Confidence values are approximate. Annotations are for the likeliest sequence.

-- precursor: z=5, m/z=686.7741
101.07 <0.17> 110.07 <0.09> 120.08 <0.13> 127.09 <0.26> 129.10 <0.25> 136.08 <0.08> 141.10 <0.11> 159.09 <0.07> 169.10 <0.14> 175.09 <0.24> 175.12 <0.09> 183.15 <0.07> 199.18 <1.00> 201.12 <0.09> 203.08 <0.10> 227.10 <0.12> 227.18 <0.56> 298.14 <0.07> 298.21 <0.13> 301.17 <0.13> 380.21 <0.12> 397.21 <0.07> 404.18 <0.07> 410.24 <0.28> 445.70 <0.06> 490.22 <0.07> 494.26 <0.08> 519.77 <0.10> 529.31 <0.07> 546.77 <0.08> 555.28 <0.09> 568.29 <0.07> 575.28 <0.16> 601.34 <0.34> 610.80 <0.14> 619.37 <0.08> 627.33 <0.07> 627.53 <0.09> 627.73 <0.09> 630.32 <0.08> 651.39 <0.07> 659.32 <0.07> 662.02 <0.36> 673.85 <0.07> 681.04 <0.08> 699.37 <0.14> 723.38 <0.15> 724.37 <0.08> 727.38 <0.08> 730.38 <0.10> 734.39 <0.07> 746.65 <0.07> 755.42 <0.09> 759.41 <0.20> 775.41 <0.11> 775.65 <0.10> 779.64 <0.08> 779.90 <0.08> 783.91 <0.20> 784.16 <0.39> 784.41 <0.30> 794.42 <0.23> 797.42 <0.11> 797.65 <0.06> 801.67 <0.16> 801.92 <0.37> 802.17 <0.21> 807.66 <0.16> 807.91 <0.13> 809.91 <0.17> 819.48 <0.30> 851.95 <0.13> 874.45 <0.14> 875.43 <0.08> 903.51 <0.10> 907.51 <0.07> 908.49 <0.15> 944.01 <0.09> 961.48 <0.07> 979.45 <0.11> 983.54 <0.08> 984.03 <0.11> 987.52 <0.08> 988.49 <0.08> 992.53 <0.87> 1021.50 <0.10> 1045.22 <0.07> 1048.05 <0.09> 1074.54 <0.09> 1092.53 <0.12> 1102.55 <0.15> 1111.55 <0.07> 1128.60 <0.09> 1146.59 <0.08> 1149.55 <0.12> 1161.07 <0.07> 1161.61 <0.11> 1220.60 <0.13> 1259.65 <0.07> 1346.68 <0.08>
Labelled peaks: 175.12: y1, 601.34: y5, 301.17: y5(2+), 759.41: y7, 380.21: y7(2+), 874.45: y8, 987.52: y9, 494.26: y9(2+), 1102.55: y10, 1346.68: y12, 730.38: y13(2+), 794.42: y14(2+), 851.95: y15(2+), 568.29: y15(3+), 908.49: y16(2+), 944.01: y17(2+), 992.53: y18(2+), 662.02: y18(3+), 227.18: b2, 298.21: b3, 984.03: y18-NH3(2+), 1048.05: y19-NH3(2+), 199.18: a2, 298.14: internal-APE, 397.21: internal-PAID, 410.24: internal-LQPA, 101.07: immonium Q, 110.07: immonium H
Match: IIAPEISGHDATLQPAIDKIMIDLDGTPNKSR 90%
Formula: C149H249N41O49S
Monoisotopic mass: 3428.7974 Da
Explained intensity: 41%
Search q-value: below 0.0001
Protein match: Enolase (eno, A0AAX0WI26)
Precursor neutral mass: 3428.834 Da

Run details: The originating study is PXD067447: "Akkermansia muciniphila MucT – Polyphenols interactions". The analysed material came from Akkermansia muciniphila ATCC BAA-835. Conditions of this sample: strain: MucT (ATCC BAA-835); material: cells; medium: basal medium; treatment: vehicle control; time: 21 h. Proteins were cut into peptides with trypsin. MS/MS on Orbitrap Exploris 480, fragmentation by HCD.